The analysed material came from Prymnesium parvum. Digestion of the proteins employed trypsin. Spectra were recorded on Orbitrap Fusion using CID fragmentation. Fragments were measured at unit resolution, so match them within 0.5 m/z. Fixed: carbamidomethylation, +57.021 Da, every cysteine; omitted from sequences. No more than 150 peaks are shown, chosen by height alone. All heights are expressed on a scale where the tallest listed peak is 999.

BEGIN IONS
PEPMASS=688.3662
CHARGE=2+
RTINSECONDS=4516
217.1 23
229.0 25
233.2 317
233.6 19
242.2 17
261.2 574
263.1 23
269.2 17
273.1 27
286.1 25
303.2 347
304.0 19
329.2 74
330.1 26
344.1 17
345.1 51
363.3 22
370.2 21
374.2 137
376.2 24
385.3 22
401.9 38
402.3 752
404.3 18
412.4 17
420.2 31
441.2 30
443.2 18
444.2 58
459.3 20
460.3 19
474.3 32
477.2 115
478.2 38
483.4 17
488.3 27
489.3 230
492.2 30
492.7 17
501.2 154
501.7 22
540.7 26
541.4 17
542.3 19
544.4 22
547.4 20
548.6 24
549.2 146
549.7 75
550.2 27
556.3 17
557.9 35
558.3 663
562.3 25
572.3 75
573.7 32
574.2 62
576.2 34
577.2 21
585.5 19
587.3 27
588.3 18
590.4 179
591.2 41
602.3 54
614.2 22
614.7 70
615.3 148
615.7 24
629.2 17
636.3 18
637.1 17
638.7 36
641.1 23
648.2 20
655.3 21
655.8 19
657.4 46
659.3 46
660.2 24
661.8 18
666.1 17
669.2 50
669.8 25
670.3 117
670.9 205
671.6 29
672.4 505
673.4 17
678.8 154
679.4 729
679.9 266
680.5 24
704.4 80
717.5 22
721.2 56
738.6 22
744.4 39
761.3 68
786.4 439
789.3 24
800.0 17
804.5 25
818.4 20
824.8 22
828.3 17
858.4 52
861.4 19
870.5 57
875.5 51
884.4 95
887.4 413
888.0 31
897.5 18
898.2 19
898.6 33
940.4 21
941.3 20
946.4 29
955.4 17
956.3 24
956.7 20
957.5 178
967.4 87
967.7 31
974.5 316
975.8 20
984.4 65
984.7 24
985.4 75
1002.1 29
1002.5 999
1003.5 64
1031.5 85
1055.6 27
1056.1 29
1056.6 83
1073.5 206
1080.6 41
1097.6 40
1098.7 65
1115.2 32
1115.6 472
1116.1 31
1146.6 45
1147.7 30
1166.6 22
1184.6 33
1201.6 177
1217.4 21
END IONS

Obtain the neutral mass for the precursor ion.
1374.718 Da, i.e. (m/z − 1.00728) × 2.

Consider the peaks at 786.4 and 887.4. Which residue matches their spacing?
Between the peaks lies a gap of 101.0, matching threonine (T), for which the residue mass is 101.0.

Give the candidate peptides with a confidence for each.
FLIDTNGNVVQR 99%

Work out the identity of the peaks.
y9 1002.5; y3 402.3; prec-H2O 2+ 679.4; y10 2+ 558.3; b2 261.2; y6 672.4; y10 1115.6; y7 786.4; y8 887.4; y2 303.2; a2 233.2; b9 974.5; b4 489.3; b10 1073.5; b5 590.4; b9-NH3 957.5; b11 1201.6; y4 501.2; y5 615.3; b3 374.2; b10-NH3 1056.6; b6 704.4; y9-NH3 985.4; b5-H2O 572.3; b7 761.3; y9 iso1 1003.5; b8-NH3 858.4; b8 875.5; b5 iso1 591.2; y10-H2O 1097.6; b7-NH3 744.4; b11-NH3 1184.6; b10-H2O 1055.6; a5 562.3; y6 iso1 673.4

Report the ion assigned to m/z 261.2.
m/z 261.2 represents b2, namely the first 2 residues (FL), charge 1+.